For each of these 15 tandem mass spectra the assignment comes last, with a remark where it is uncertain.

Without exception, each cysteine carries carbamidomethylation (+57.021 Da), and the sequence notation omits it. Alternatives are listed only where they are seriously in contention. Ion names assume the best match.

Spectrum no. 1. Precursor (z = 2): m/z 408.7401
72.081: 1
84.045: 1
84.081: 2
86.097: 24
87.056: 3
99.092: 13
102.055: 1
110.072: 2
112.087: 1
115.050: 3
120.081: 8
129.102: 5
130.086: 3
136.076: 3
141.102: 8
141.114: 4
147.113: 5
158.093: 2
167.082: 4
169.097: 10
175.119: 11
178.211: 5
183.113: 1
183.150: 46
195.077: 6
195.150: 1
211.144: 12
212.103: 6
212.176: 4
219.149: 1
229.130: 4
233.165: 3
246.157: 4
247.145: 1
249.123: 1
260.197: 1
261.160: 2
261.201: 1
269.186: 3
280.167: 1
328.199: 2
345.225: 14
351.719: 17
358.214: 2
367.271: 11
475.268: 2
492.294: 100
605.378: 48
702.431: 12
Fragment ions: immonium V at 72.08, immonium L/I at 86.10, immonium R-NH3 at 112.09, immonium F at 120.08, y1-NH3 at 158.09, y1 at 175.12, a2 at 183.11, internal PI-CO at 183.15, internal PI at 211.14, internal FV-CO at 219.15, y2-NH3 at 229.13, internal IF-CO at 233.17, y2 at 246.16, internal FV at 247.15, internal IF at 261.16, y3-NH3 at 328.20, y3 at 345.23, y6^2 at 351.72, internal PIF at 358.21, y4-NH3 at 475.27, y4 at 492.29, y5 at 605.38, y6 at 702.43
Putative peptide: (+42.01)-APIFVAR with an M+1 precursor
Confidence: 90%
Alternatives: none found
Share of listed intensity explained: 75%
Bond coverage: 6 of 6

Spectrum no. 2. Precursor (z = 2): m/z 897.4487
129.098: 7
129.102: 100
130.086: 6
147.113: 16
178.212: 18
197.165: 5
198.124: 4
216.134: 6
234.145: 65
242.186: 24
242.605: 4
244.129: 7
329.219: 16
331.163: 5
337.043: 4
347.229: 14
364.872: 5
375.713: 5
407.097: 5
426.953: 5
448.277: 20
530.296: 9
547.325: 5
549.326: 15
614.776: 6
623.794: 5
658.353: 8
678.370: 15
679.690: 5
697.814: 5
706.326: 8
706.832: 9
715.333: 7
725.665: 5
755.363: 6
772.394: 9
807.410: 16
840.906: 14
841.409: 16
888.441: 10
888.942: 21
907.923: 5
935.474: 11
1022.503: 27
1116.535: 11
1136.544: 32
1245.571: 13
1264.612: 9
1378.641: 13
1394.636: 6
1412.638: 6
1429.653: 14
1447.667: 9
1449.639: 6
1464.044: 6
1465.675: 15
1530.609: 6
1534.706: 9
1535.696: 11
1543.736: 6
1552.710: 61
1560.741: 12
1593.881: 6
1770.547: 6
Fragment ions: no ion series assigned
Putative peptide: no reliable match

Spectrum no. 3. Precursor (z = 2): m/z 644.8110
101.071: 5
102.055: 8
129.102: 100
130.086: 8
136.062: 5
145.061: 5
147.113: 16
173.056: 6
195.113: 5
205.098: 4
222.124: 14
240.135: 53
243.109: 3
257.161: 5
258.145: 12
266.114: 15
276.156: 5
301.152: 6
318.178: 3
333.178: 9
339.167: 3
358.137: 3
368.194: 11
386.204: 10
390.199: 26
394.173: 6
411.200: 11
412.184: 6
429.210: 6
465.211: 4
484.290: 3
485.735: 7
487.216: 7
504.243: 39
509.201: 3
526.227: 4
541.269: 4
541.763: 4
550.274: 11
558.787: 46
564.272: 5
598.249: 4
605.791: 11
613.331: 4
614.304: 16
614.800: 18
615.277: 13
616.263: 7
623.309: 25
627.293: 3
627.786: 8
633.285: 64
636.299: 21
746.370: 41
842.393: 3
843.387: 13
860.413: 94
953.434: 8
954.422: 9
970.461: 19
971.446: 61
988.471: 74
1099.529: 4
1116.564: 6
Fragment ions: immonium Q at 101.07, immonium E at 102.06, y1-H2O at 129.10, y1-NH3 at 130.09, y1 at 147.11, internal QN at 243.11, internal KQ at 257.16, y2-H2O at 258.15, y2 at 276.16, y3 at 333.18, internal ENGG at 358.14, y4 at 390.20, internal KQNI at 484.29, y9-H2O^2 at 485.74, y5-NH3 at 487.22, y5 at 504.24, y10-NH3^2 at 550.27, y10^2 at 558.79, y6-H2O at 615.28, y6-NH3 at 616.26, y6 at 633.29, y7 at 746.37, y8-NH3 at 843.39, y8 at 860.41, y9-H2O at 970.46, y9-NH3 at 971.45, y9 at 988.47, y10 at 1116.56
Putative peptide: (+42.01)-EKQNIENGGEK with an M+1 precursor
Confidence: 90%
Alternatives: none found
Share of listed intensity explained: 68%
Bond coverage: 10 of 10

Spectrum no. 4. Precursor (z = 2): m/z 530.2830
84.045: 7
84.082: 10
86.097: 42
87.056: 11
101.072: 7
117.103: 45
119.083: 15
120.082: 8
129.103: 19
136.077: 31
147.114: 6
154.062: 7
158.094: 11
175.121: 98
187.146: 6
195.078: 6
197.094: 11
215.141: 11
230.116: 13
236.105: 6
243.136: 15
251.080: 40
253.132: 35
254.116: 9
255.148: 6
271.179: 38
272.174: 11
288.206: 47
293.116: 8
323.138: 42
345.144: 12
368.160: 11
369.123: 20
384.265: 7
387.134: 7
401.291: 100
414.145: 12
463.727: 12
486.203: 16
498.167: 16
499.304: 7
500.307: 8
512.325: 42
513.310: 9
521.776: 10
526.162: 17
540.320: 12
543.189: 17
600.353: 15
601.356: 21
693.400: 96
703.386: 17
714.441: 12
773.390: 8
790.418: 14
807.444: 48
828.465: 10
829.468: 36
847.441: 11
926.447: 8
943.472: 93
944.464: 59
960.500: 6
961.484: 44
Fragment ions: no ion series assigned
Putative peptide: unknown

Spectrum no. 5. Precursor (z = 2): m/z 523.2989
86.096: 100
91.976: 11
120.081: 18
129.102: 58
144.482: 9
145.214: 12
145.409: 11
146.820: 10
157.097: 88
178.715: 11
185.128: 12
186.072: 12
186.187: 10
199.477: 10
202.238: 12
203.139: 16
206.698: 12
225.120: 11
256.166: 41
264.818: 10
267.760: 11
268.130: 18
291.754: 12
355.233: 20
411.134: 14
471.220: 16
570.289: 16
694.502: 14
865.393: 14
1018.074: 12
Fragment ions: no ion series assigned
Putative peptide: not identified

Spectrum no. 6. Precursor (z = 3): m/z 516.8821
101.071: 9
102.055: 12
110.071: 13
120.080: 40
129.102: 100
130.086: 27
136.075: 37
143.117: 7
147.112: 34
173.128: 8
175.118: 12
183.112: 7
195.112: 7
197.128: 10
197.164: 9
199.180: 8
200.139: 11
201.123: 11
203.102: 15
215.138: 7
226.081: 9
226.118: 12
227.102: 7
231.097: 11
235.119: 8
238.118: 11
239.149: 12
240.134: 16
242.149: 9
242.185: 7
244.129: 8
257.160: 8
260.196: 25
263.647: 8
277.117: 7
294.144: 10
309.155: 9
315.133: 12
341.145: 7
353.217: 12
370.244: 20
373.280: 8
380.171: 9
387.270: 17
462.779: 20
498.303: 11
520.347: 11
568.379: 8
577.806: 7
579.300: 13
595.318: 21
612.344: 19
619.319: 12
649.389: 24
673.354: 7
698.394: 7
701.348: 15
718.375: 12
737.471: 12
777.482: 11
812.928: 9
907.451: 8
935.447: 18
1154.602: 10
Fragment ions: no ion series assigned
Putative peptide: unknown

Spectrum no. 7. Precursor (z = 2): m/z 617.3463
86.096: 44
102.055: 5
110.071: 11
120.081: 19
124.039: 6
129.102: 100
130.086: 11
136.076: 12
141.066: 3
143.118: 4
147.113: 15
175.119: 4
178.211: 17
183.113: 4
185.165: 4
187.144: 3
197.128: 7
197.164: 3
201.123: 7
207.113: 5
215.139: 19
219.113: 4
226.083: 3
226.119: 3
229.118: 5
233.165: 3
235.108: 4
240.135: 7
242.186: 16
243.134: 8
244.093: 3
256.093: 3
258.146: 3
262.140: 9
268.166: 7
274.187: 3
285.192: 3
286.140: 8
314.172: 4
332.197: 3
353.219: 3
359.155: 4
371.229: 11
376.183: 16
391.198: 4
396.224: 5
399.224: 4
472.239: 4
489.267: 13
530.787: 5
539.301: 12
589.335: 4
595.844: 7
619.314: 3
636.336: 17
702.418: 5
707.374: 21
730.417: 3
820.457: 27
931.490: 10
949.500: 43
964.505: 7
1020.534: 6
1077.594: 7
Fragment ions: immonium L/I at 86.10, immonium E at 102.06, immonium F at 120.08, y1-H2O at 129.10, y1-NH3 at 130.09, y1 at 147.11, internal EL-CO at 215.14, internal AF at 219.11, internal KE-H2O at 240.14, internal EL at 243.13, internal KE at 258.15, y2 at 262.14, internal ELA at 314.17, internal LAF at 332.20, internal KEL-H2O at 353.22, y3-NH3 at 359.16, internal KEL at 371.23, y3 at 376.18, y4-NH3 at 472.24, y4 at 489.27, y9-NH3^2 at 530.79, y9^2 at 539.30, y5-NH3 at 619.31, y5 at 636.34, y6 at 707.37, y7 at 820.46, y8-H2O at 931.49, y8 at 949.50, y9 at 1077.59
Putative peptide: (+42.01)-LKELAFLNDK with an M+1 precursor
Confidence: 99%
Alternatives: none found
Share of listed intensity explained: 70%
Bond coverage: 9 of 9

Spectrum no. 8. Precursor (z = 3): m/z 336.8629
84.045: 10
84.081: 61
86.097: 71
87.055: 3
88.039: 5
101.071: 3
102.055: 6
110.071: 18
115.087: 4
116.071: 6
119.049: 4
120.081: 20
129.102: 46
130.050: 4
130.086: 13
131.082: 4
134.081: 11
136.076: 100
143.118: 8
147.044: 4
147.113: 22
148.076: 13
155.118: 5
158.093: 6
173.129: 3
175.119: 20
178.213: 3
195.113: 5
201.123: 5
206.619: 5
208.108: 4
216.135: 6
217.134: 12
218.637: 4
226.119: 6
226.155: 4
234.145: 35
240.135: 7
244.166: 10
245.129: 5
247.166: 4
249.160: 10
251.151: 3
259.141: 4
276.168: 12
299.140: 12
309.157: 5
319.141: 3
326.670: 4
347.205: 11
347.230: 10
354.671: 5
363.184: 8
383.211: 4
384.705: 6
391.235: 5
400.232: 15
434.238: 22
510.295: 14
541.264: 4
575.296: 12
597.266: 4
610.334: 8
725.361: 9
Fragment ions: no ion series assigned
Putative peptide: no peptide assigned

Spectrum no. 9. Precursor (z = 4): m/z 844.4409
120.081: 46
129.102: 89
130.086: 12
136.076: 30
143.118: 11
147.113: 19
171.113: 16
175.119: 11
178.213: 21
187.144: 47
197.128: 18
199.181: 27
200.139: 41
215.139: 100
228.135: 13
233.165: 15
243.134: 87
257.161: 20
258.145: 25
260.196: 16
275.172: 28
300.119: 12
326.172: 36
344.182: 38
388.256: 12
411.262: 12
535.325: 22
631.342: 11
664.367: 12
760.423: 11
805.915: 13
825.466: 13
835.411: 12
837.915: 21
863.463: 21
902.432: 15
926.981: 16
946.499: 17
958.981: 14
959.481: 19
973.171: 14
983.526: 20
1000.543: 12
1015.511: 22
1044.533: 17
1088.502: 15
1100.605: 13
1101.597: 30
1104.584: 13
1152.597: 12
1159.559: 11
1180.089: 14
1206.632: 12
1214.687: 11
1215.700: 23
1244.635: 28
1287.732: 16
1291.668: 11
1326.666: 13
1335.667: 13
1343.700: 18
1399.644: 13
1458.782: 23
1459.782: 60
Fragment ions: no ion series assigned
Putative peptide: not identified

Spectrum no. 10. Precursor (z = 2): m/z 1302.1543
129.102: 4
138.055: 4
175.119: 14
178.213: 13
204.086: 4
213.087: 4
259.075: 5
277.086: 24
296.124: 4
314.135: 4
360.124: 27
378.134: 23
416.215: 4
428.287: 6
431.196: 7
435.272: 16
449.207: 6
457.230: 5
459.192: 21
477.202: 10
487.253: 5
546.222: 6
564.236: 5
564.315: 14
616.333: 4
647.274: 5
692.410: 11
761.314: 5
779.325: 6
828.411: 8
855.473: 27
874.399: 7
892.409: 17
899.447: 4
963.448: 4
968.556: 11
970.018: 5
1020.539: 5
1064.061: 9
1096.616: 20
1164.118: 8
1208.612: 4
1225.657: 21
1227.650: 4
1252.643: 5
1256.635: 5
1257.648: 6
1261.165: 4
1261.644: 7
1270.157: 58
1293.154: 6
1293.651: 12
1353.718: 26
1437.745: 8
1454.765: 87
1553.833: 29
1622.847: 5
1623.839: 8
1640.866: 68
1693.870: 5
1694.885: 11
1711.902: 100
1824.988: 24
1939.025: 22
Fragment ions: y1 at 175.12, b2-CH4SO at 213.09, b2-H2O at 259.08, b2 at 277.09, b3-CH4SO at 314.14, b3-H2O at 360.12, b3 at 378.13, internal STNI at 416.22, y3 at 435.27, a4 at 449.21, b4-H2O at 459.19, b4 at 477.20, b5-H2O at 546.22, b5 at 564.24, y4 at 564.32, b6-H2O at 647.27, y5 at 692.41, b7-H2O at 761.31, b7 at 779.33, b8-CH4SO at 828.41, y6 at 855.47, b8-H2O at 874.40, b8 at 892.41, b9-CH4SO at 899.45, b9 at 963.45, y7 at 968.56, y16^2 at 970.02, y18^2 at 1064.06, y8 at 1096.62, y20^2 at 1164.12, y9 at 1225.66, precursor-CH4SO^2 at 1270.16, precursor-H2O^2 at 1293.15, precursor-NH3^2 at 1293.65, y10 at 1353.72, y11-NH3 at 1437.75, y11 at 1454.77, y12 at 1553.83, y13-H2O at 1622.85, y13-NH3 at 1623.84, y13 at 1640.87, y14-NH3 at 1694.89, y14 at 1711.90, y15 at 1824.99, y16 at 1939.03
Putative peptide: M(+15.99)ETVSTNIASVTQEQIYKEFIR
Confidence: 99%
Alternatives: none found
Share of listed intensity explained: 89%
Bond coverage: 19 of 21

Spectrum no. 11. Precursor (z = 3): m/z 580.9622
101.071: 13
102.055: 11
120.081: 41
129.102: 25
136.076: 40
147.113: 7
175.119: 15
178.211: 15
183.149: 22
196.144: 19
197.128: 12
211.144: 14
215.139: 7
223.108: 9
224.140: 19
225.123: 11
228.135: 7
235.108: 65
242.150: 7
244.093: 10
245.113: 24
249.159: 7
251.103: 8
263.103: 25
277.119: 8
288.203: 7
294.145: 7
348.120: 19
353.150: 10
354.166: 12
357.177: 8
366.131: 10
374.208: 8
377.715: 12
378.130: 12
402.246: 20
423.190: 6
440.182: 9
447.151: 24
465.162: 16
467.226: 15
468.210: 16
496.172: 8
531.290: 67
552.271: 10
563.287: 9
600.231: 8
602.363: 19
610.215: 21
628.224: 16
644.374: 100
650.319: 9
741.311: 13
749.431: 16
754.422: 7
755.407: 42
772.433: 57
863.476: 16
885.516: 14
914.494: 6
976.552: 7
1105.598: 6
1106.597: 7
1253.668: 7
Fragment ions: a1 at 102.06, immonium Y at 136.08, y1 at 175.12, b2 at 244.09, y2 at 288.20, b3 at 357.18, y3 at 402.25, y4 at 531.29, y5 at 644.37
Putative peptide: (+42.01)-SNLAY(+79.97)NALKIENIR
Confidence: 98%
Alternatives: none found
Share of listed intensity explained: 25%
Bond coverage: 7 of 13

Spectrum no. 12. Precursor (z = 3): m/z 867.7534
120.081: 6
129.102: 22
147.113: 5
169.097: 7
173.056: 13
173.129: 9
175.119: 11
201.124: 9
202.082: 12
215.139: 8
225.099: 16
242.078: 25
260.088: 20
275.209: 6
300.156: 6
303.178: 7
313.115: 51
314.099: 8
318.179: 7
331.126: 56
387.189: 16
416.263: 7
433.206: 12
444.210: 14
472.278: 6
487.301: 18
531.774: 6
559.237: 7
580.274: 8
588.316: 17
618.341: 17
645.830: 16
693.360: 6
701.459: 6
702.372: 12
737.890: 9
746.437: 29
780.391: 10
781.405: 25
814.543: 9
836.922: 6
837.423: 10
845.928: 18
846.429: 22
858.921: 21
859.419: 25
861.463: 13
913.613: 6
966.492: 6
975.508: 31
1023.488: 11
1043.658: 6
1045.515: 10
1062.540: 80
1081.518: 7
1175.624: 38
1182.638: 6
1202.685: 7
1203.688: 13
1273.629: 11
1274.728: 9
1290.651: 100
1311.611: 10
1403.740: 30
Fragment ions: immonium F at 120.08, y1-H2O at 129.10, y1 at 147.11, b2 at 225.10, y3 at 318.18, y4 at 433.21, y5 at 580.27, b12^2 at 645.83, y6 at 693.36, y7 at 780.39, y16-H2O^2 at 837.42, y16^2 at 846.43, y9 at 966.49, b9 at 1023.49, y10 at 1081.52, b12-NH3 at 1273.63, b12 at 1290.65, y12 at 1311.61
Putative peptide: SHQN(+0.98)AKQDLPAVTEDSVSLFN(+0.98)GNK
Confidence: 80%
Alternatives: SHQNAKQ(+0.98)DLPAVTEDSVSLFN(+0.98)GNK (confidence 10%); SHQ(+0.98)NAKQDLPAVTEDSVSLFN(+0.98)GNK (confidence 5%)

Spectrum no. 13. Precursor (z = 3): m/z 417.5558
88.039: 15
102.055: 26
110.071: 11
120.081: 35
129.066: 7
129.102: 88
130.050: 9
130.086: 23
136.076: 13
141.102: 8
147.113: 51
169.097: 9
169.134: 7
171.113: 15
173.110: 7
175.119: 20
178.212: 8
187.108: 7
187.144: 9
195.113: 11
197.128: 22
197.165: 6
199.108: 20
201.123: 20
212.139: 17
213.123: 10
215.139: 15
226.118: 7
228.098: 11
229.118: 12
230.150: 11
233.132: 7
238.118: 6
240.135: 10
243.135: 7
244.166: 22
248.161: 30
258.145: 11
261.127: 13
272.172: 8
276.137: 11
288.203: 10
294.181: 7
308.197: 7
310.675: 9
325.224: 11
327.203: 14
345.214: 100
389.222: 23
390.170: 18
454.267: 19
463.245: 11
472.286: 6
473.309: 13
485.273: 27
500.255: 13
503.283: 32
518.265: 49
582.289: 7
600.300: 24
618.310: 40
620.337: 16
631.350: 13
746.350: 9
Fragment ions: immonium D at 88.04, immonium E at 102.06, y1-H2O at 129.10, y1-NH3 at 130.09, y1 at 147.11, internal TP-CO at 171.11, y3^2 at 173.11, b3^2 at 195.11, internal TP at 199.11, internal LD-CO at 201.12, b2-CH4SO at 212.14, internal LE-CO at 215.14, internal LD at 229.12, y2-H2O at 230.15, internal M(+15.99)L-CO at 233.13, internal LE at 243.14, y2 at 248.16, internal M(+15.99)L at 261.13, b2 at 276.14, b3-CH4SO at 325.22, y3-H2O at 327.20, y3 at 345.21, b3 at 389.22, internal M(+15.99)LE at 390.17, b4-CH4SO at 454.27, y5-H2O at 485.27, b4-H2O at 500.26, y5 at 503.28, b4 at 518.27, y6-H2O at 600.30, y6 at 618.31, b5 at 631.35
Putative peptide: KM(+15.99)LELDGTPTK with an M+2 precursor
Confidence: 99%
Alternatives: none found
Share of listed intensity explained: 69%
Bond coverage: 8 of 10

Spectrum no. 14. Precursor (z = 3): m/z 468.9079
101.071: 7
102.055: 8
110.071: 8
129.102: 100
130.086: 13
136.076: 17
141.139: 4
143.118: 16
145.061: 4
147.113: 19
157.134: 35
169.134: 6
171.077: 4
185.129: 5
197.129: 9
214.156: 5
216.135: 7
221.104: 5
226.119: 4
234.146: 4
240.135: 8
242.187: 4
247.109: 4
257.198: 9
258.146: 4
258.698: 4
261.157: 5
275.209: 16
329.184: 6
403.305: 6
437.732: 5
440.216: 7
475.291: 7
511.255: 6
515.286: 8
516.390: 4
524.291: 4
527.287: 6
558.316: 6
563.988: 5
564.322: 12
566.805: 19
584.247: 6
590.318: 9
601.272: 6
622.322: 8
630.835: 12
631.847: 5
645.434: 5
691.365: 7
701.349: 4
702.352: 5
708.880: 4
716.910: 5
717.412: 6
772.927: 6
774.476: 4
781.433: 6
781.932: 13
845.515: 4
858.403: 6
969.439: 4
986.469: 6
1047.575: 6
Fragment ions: immonium Q at 101.07, immonium E at 102.06, y1-H2O at 129.10, y1-NH3 at 130.09, y1 at 147.11, y2-H2O at 257.20, y2 at 275.21, y4 at 475.29, y10^2 at 566.81, y5 at 590.32, y11-NH3^2 at 622.32, y11^2 at 630.84, y6 at 691.37
Putative peptide: (+42.01)-TQGRDLTDAEKK with an M+1 precursor
Confidence: 90%
Alternatives: (+42.01)-TQ(+0.98)GRDLTDAEKK (confidence 5%)
Share of listed intensity explained: 41%
Bond coverage: 7 of 11

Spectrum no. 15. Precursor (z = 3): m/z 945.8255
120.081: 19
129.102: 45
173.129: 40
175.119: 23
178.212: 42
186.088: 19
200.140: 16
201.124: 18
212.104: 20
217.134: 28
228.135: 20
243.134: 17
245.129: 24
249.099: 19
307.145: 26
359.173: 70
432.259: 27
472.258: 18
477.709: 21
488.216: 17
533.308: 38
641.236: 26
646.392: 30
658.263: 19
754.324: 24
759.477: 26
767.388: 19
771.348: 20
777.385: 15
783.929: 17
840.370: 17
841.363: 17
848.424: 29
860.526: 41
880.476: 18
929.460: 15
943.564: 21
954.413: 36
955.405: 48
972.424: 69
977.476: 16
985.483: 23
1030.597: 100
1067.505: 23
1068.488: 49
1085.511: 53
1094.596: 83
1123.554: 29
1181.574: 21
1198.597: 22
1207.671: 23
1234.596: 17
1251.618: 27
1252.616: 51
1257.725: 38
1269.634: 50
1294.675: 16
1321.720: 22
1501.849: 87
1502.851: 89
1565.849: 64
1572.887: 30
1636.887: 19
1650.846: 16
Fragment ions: immonium F at 120.08, internal LS-CO at 173.13, y1 at 175.12, internal NL-CO at 200.14, internal LS at 201.12, internal PF-CO at 217.13, internal NL at 228.14, internal PF at 245.13, b2-NH3 at 249.10, internal PFN at 359.17, y4 at 432.26, internal PFNI at 472.26, b8-H2O^2 at 477.71, y5 at 533.31, b5-NH3 at 641.24, y6 at 646.39, b5 at 658.26, b6-NH3 at 754.32, y7 at 759.48, b6 at 771.35, b7-H2O at 840.37, b7-NH3 at 841.36, y8 at 860.53, y9-CH4SO at 943.56, b8-H2O at 954.41, b8-NH3 at 955.41, b8 at 972.42, y10-CH4SO at 1030.60, b9-H2O at 1067.51, b9-NH3 at 1068.49, b9 at 1085.51, y10 at 1094.60, b10-NH3 at 1181.57, b10 at 1198.60, y11 at 1207.67, b11-H2O at 1251.62, b11-NH3 at 1252.62, y12-CH4SO at 1257.73, b11 at 1269.63, y12 at 1321.72, y14-CH4SO at 1501.85, y14-CH4SO 13C at 1502.85, y14 at 1565.85, y15-CH4SO at 1572.89, y15 at 1636.89
Putative peptide: QHYDNLSNILAPFNISM(+15.99)TLLTGSLR with an M+1 precursor
Confidence: 99%
Alternatives: none found
Share of listed intensity explained: 80%
Bond coverage: 15 of 24

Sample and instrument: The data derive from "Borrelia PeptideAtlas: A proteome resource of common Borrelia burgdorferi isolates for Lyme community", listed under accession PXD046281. The sample is from Borreliella burgdorferi.